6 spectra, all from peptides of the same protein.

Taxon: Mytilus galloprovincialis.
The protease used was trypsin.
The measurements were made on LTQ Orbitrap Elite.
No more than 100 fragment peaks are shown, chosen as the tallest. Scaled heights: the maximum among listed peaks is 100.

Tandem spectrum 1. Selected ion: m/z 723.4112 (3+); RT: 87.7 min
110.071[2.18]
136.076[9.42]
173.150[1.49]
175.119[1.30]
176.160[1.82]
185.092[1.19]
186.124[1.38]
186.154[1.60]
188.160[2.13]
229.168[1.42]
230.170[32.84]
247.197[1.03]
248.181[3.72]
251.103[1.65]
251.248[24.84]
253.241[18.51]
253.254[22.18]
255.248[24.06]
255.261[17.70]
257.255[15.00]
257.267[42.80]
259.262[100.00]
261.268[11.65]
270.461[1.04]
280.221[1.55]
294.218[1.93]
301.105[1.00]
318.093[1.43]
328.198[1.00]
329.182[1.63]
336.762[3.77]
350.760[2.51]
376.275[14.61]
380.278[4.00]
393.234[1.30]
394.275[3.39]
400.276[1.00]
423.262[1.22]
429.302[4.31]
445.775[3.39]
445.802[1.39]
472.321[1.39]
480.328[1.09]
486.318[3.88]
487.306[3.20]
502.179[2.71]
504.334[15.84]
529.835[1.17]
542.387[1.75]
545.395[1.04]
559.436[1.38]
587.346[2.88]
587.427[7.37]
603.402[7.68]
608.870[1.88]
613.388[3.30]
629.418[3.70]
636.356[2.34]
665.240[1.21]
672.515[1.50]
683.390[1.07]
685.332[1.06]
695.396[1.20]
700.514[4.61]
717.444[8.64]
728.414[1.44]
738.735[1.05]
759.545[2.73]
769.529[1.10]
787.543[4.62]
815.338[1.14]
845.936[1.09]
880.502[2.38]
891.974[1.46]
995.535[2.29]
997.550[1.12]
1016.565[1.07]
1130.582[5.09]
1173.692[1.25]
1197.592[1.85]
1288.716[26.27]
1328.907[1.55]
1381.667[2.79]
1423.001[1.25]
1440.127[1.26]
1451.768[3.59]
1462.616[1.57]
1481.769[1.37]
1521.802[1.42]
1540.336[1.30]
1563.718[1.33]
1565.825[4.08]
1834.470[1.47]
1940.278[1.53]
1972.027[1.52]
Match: [+229.1629]-K[+229.1629]LSPSSDDYNVQK[+229.1629] (99%)
Matched peaks: 376.275 y1 +K[+229.1629], 504.334 y2 +Q, 603.402 y3 +V, 717.444 y4 +N, 880.502 y5 +Y, 995.535 y6 +D, 1197.592 y8 +SD, 1381.667 y10 +PS, 587.427 b1 +[+229.1629]-K[+229.1629], 294.218 b1(2+), 700.514 b2 +L, 350.760 b2(2+), 787.543 b3 +S, 394.275 b3(2+), 486.318 b5(2+) +PS, 529.835 b6(2+) +S, 1173.692 b7 +D, 587.346 b7(2+), 1288.716 b8 +D, 1451.768 b9 +Y, 1565.825 b10 +N, 487.306 y2-NH3, 769.529 b3-H2O, 559.436 a1, 672.515 a2, 759.545 a3, 318.093 internal SDD, 502.179 internal PSSDD, 665.240 internal PSSDDY, 136.076 immonium Y, 230.170 cleaved tag

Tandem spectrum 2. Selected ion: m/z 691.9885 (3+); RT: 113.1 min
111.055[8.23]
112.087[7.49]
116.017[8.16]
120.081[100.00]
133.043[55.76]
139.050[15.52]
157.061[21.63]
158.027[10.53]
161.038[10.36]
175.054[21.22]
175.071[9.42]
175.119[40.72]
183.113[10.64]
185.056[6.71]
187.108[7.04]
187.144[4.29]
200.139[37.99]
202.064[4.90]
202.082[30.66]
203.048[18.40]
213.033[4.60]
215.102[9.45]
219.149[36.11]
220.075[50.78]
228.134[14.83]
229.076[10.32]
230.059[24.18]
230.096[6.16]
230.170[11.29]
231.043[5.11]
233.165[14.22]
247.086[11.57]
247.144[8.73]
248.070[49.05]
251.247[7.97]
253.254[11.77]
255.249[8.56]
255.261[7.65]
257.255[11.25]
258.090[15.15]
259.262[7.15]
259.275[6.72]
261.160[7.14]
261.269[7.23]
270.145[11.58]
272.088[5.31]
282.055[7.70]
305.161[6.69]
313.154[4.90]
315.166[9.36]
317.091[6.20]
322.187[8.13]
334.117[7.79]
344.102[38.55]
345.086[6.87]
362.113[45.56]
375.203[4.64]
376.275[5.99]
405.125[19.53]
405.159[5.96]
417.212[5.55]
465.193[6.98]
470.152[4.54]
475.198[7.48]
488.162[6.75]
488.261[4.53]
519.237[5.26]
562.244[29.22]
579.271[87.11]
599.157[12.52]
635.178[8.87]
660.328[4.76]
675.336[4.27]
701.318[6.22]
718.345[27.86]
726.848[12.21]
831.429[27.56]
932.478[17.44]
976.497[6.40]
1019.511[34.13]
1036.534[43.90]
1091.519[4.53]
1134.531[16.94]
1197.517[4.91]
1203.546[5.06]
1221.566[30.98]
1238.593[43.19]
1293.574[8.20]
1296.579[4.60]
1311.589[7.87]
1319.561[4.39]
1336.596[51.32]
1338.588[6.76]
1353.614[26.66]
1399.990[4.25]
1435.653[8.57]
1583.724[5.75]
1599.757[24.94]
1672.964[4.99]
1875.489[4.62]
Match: C[+57.0215]SNLFVDSDSTLRPC[+57.0215]FR (99%)
Matched peaks: 175.119 y1 +R, 322.187 y2 +F, 579.271 y4 +PC[+57.0215], 1036.534 y8, 1238.593 y10 +SD, 1353.614 y11 +D, 726.848 y12(2+) +V, 1599.757 y13 +F, 248.070 b2 +C[+57.0215]S, 362.113 b3 +N, 475.198 b4 +L, 305.161 y2-NH3, 465.193 y3-NH3, 562.244 y4-NH3, 718.345 y5-NH3, 831.429 y6-NH3, 932.478 y7-NH3, 1019.511 y8-NH3, 1134.531 y9-NH3, 1221.566 y10-NH3, 1336.596 y11-NH3, 1435.653 y12-NH3, 230.059 b2-H2O, 344.102 b3-H2O, 345.086 b3-NH3, 133.043 a1, 220.075 a2, 334.117 a3, 187.108 internal VD-CO, 200.139 internal NL-CO, 202.082 internal SN, 215.102 internal VD, 219.149 internal FV-CO, 228.134 internal NL, 230.096 internal PC[+57.0215]-CO, 233.165 internal LF-CO, 247.144 internal FV, 258.090 internal PC[+57.0215], 261.160 internal LF, 315.166 internal SNL, 375.203 internal NLF, 405.125 internal DSDS, 405.159 internal PC[+57.0215]F, 112.087 immonium R-NH3, 120.081 immonium F

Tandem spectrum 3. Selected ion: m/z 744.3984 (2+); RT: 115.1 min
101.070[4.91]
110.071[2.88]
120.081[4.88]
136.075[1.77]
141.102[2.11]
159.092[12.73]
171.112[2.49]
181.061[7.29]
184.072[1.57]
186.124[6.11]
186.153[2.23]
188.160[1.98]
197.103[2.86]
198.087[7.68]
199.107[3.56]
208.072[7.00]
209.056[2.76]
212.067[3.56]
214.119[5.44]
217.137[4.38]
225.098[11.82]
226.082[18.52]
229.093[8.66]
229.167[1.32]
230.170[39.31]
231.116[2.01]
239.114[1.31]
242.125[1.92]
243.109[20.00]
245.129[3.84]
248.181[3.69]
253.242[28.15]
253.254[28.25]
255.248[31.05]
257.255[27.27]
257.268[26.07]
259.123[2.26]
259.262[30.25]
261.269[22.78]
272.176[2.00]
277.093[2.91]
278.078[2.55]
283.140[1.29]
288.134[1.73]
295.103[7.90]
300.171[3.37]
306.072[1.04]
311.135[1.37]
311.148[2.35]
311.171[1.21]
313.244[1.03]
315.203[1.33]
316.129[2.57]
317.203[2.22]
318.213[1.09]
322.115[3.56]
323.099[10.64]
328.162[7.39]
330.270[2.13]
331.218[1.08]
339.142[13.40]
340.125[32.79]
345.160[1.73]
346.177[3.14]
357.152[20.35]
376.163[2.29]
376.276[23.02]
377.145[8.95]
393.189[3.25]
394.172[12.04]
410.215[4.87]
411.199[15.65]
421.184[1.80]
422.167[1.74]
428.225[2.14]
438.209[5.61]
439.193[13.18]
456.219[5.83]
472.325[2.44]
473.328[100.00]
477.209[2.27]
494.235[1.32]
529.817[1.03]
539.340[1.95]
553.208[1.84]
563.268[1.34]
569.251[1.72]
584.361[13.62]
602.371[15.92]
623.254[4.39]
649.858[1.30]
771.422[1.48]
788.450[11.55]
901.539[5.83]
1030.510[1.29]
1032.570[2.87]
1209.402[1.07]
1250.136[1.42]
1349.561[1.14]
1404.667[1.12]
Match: QNNVMLWEPK[+229.1629] (99%)
Matched peaks: 376.276 y1 +K[+229.1629], 473.328 y2 +P, 602.371 y3 +E, 788.450 y4 +W, 901.539 y5 +L, 1032.570 y6 +M, 243.109 b2 +QN, 357.152 b3 +N, 456.219 b4 +V, 584.361 y3-H2O, 771.422 y4-NH3, 225.098 b2-H2O, 226.082 b2-NH3, 339.142 b3-H2O, 340.125 b3-NH3, 438.209 b4-H2O, 439.193 b4-NH3, 569.251 b5-H2O, 101.070 a1, 428.225 a4, 186.124 internal NV-CO, 214.119 internal NV, 217.137 internal ML-CO, 229.093 internal NN, 231.116 internal VM, 245.129 internal ML, 272.176 internal LW-CO, 288.134 internal WE-CO, 300.171 internal LW, 316.129 internal WE, 328.162 internal NNV, 345.160 internal NVM, 159.092 immonium W, 230.170 cleaved tag

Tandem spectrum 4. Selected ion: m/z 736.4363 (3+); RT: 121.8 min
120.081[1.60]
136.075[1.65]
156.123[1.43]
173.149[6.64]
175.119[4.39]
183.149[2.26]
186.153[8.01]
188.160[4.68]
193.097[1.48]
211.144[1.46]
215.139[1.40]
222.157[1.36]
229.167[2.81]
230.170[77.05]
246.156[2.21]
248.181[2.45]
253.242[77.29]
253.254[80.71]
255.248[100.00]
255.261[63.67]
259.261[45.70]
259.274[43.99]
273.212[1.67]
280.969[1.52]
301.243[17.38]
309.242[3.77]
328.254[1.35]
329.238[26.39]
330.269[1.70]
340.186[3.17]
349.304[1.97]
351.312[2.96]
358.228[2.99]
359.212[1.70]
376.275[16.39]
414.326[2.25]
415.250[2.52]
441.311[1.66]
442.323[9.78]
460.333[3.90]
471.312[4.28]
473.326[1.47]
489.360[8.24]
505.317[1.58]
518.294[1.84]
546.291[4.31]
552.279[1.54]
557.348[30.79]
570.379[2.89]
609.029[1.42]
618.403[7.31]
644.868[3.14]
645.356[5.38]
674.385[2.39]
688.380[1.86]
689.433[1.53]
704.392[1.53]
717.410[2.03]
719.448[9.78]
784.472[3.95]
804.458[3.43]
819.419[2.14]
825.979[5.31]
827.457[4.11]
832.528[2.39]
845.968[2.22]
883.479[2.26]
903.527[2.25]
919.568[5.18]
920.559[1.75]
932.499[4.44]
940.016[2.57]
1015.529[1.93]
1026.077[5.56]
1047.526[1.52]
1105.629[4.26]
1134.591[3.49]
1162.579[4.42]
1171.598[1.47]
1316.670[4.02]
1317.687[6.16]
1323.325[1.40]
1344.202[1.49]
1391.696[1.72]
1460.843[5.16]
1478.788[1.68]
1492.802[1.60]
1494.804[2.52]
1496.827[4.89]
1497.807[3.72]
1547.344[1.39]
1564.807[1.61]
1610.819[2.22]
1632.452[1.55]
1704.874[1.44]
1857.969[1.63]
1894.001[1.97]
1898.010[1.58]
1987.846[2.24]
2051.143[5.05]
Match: [+229.1629]-VIN[+0.9840]GMK[+229.1629]GESLTEIK[+229.1629] (99%)
Matched peaks: 376.275 y1 +K[+229.1629], 489.360 y2 +I, 618.403 y3 +E, 719.448 y4 +T, 832.528 y5 +L, 919.568 y6 +S, 1105.629 y8 +GE, 825.979 y11(2+) +GMK[+229.1629], 329.238 b1 +[+229.1629]-V, 442.323 b2 +I, 557.348 b3 +N[+0.9840], 644.868 b8(2+), 688.380 b9(2+) +S, 301.243 a1, 414.326 a2, 230.170 cleaved tag

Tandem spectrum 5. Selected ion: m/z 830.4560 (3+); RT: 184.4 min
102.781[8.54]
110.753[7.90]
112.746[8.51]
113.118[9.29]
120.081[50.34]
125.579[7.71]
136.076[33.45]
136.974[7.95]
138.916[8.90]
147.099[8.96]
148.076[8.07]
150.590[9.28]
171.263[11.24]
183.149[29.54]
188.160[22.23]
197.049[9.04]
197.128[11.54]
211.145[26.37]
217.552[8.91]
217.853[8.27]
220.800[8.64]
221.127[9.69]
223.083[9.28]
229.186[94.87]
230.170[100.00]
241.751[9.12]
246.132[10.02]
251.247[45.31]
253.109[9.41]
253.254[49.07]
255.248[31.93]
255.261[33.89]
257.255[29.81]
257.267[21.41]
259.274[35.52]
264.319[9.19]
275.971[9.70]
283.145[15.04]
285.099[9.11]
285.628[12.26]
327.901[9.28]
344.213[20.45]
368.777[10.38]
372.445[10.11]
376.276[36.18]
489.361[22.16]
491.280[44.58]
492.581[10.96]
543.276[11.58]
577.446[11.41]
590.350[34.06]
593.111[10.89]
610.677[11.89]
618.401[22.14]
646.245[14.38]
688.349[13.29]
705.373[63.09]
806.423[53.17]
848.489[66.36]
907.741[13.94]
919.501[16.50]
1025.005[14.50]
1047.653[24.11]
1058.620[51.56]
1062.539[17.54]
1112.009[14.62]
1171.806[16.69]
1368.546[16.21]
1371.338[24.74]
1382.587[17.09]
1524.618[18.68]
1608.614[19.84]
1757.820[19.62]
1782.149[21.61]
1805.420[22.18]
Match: [+229.1629]-NFVN[+0.9840]TLTFYTPITEELK[+229.1629] (99%)
Matched peaks: 376.276 y1 +K[+229.1629], 489.361 y2 +L, 618.401 y3 +E, 848.489 y5 +TE, 1058.620 y7 +PI, 344.213 b1 +[+229.1629]-N, 491.280 b2 +F, 590.350 b3 +V, 705.373 b4 +N[+0.9840], 806.423 b5 +T, 919.501 b6 +L, 688.349 b4-NH3, 120.081 immonium F, 136.076 immonium Y, 230.170 cleaved tag

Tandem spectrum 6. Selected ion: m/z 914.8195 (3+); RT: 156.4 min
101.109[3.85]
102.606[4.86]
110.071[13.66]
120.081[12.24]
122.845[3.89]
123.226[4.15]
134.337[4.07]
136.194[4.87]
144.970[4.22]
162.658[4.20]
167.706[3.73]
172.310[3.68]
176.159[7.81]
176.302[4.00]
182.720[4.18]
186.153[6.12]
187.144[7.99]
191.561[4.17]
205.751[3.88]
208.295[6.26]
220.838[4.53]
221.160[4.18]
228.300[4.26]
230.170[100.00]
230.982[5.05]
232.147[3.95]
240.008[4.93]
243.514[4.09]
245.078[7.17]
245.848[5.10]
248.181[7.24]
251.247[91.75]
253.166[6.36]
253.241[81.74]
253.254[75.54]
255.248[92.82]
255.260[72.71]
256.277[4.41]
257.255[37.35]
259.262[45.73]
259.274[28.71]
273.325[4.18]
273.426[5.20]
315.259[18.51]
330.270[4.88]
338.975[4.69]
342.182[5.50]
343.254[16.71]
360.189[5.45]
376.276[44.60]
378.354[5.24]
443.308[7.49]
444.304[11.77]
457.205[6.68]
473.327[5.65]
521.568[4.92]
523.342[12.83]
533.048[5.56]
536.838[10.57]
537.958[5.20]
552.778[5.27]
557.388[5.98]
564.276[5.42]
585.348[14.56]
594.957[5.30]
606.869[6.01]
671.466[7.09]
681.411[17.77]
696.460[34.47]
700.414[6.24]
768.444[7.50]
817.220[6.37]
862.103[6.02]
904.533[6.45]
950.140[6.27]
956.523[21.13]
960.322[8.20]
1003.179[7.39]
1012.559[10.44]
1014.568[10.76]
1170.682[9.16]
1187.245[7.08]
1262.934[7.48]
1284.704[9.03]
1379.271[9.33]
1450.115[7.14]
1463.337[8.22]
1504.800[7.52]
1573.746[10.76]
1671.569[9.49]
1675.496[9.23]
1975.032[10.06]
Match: [+229.1629]-ITIRPPFN[+0.9840]DEMELSTSGTFK[+229.1629] (95%)
Matched peaks: 376.276 y1 +K[+229.1629], 523.342 y2 +F, 681.411 y4 +GT, 768.444 y5 +S, 956.523 y7 +ST, 1573.746 y12, 343.254 b1 +[+229.1629]-I, 444.304 b2 +T, 557.388 b3 +I, 585.348 b8(2+), 1284.704 b9 +D, 696.460 b4-NH3, 315.259 a1, 120.081 immonium F, 230.170 cleaved tag

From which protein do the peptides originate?
VWFD domain-containing protein (MGAL_10B075027, A0A8B6DL53).